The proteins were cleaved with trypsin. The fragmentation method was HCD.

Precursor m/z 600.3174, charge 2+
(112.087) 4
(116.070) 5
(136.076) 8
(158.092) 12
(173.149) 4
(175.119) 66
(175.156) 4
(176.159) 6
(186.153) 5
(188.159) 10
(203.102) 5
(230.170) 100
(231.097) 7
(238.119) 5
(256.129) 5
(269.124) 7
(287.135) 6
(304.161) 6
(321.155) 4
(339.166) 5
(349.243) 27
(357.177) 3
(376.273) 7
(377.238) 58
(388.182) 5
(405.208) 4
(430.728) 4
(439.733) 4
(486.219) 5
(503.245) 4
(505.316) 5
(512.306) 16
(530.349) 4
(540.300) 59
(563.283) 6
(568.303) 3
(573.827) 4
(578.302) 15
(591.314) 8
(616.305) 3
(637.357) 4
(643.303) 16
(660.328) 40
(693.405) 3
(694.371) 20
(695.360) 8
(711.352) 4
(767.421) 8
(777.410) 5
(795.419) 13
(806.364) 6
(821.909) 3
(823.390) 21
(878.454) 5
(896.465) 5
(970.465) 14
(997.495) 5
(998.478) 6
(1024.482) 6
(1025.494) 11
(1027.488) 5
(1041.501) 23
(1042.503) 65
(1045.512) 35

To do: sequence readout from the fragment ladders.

The precursor sits at m/z 600.3174 with charge 2+, so the neutral mass is 1198.620 Da.

We read the y series from the C-terminus, starting from water plus a proton (19.018):
y1 175.119: +156.101 = R
y2 304.161: +129.042 = E
y3 405.208: +101.047 = T
y5 563.283: +158.075 = perhaps A + S, or G + T (order unknown)
y6 660.328: +97.045 = P
y7 823.390: +163.062 = Y
Final y -> MH+: 376.24 = F with the terminal +229.16

Take a proton (1.007) as the start and read the b series from the N-terminus:
b1 377.238: +376.231 = F with the terminal +229.16
b2 540.300: +163.062 = Y
b3 637.357: +97.057 = P
b4 694.371: +57.014 = G
b5 795.419: +101.048 = T
b6 896.465: +101.046 = T
Taking water and the last b ion from MH+ leaves 285.15 = perhaps E + R, or V + W (order unknown)

Assigned peptide [+229.1629]-FYPGTTER, theoretical mass 1198.619 Da.

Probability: 99%
Ions assigned:
m/z 112.087: imm. R-NH3
m/z 136.076: imm. Y
m/z 158.092: y(1)-NH3
m/z 175.119: y(1)
m/z 203.102: internal-TT
m/z 230.170: tag ion
m/z 231.097: internal-TE
m/z 238.119: internal-PGT-H2O
m/z 256.129: internal-PGT
m/z 287.135: y(2)-NH3
m/z 304.161: y(2)
m/z 349.243: a(1)
m/z 357.177: internal-PGTT
m/z 377.238: b(1)
m/z 388.182: y(3)-NH3
m/z 405.208: y(3)
m/z 486.219: internal-PGTTE
m/z 512.306: a(2)
m/z 540.300: b(2)
m/z 563.283: y(5)
m/z 591.314: parent-H2O++
m/z 637.357: b(3)
m/z 643.303: y(6)-NH3
m/z 660.328: y(6)
m/z 694.371: b(4)
m/z 767.421: a(5)
m/z 777.410: b(5)-H2O
m/z 795.419: b(5)
m/z 806.364: y(7)-NH3
m/z 823.390: y(7)
m/z 878.454: b(6)-H2O
m/z 896.465: b(6)